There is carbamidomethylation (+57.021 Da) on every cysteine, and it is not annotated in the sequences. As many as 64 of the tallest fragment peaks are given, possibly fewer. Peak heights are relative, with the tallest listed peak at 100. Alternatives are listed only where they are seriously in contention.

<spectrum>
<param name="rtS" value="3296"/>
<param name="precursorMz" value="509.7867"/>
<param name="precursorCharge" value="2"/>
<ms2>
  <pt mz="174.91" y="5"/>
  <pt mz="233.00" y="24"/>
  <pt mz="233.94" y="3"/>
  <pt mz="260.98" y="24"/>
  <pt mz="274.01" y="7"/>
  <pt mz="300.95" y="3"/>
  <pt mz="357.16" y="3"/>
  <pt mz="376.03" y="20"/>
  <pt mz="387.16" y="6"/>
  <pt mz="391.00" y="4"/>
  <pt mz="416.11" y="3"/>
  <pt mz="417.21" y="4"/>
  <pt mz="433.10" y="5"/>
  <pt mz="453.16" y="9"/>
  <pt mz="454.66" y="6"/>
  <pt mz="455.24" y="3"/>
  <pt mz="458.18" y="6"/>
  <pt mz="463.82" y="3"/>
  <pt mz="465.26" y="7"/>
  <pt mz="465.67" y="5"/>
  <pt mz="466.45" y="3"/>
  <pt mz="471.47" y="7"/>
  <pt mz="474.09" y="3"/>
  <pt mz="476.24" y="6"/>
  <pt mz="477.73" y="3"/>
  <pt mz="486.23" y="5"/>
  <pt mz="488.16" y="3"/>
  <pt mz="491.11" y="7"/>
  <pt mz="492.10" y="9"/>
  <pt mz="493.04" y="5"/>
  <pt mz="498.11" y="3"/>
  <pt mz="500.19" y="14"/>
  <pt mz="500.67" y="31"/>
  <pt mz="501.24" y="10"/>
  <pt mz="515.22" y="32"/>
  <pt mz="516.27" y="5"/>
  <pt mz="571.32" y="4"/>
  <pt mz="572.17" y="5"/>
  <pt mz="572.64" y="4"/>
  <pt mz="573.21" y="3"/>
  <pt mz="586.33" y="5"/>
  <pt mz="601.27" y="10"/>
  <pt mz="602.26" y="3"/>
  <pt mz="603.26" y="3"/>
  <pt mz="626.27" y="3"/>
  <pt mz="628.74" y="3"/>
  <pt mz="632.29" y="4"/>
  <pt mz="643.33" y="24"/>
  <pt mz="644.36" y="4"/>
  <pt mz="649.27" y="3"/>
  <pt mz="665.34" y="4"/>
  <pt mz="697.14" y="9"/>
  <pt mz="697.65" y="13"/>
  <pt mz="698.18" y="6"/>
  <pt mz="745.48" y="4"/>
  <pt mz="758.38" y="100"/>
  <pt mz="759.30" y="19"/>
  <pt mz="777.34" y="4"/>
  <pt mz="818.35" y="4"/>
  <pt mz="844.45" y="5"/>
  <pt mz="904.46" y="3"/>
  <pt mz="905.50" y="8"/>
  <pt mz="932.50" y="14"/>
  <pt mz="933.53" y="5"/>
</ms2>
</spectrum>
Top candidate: IFDGAGALVR (prob. 0.99)
PTMs: none; Molecular formula: C46H75N13O13; Calculated mass: 1017.5607 Da; Mass error: -1.8 ppm; Bond coverage: 9 of 9; Neutral mass: 1017.559 Da
Ions assigned: 758.38 [y8], 515.22 [y5], 500.67 [prec-H2O^2], 233.00 [a2], 643.33 [y7], 260.98 [b2], 376.03 [b3], 759.30 [y8+i], 453.16 [y9^2], 905.50 [y9], 274.01 [y2], 458.18 [y4], 387.16 [y3], 586.33 [y6], 486.23 [b5-H2O], 516.27 [y5+i], 844.45 [b9], 433.10 [b4], 174.91 [y1], 644.36 [y7+i], 632.29 [b7], 745.48 [b8], 626.27 [y7-NH3]

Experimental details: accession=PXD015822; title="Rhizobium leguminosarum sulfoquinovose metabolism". Material from Rhizobium cf. leguminosarum was analysed. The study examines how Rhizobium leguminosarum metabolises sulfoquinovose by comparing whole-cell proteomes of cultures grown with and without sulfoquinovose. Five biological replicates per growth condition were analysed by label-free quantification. The sample: material: whole cell lysate; treatment: sulfoquinovose. The peptides come from proteins digested with trypsin. Which instrument and fragmentation? LTQ Orbitrap Elite and CID. Fragment m/z values are accurate only to about 0.5.